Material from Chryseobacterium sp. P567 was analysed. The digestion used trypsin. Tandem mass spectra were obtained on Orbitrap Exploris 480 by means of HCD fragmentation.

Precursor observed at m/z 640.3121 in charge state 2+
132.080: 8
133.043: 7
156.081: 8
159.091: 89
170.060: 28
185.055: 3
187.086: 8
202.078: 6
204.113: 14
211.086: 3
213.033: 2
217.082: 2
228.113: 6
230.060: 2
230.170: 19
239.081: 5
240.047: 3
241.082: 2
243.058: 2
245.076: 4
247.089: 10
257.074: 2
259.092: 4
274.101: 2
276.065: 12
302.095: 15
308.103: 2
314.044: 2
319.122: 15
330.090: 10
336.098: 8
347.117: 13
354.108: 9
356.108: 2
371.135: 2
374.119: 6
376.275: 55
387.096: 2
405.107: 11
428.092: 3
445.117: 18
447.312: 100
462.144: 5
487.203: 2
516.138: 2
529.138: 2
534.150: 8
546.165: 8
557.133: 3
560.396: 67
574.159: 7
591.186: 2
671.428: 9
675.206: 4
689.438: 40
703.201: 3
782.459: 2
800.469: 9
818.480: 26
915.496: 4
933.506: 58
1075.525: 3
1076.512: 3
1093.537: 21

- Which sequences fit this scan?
  #1 WC(+57.02)DEELAK(+229.16) 0.99

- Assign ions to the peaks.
  immonium C(cam) at 133.043, immonium W at 159.091, internal DE-CO at 217.082, whole tag at 230.170, internal EE-H2O at 241.082, internal DE at 245.076, internal EE at 259.092, internal C(+57.02)D at 276.065, a2 at 319.122, b2 at 347.117, internal DEE-H2O at 356.108, internal DEE at 374.119, y1 at 376.275, internal C(+57.02)DE-H2O at 387.096, internal C(+57.02)DE at 405.107, y2 at 447.312, b3 at 462.144, internal DEEL at 487.203, internal C(+57.02)DEE at 534.150, y3 at 560.396, b4 at 591.186, y4-H2O at 671.428, y4 at 689.438, y5-H2O at 800.469, y5 at 818.480, y6-H2O at 915.496, y6 at 933.506, y7-H2O at 1075.525, y7-NH3 at 1076.512, y7 at 1093.537

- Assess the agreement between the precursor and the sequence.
  theoretical_mz=640.3131; error=-1.6 ppm.

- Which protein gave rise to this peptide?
  Uncharacterized protein (AOB46_01325, A0A0N0IXZ2, Chryseobacterium indologenes), residues 65 to 72.

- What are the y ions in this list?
  y1, y2, y3, y4, y5, y6 and y7.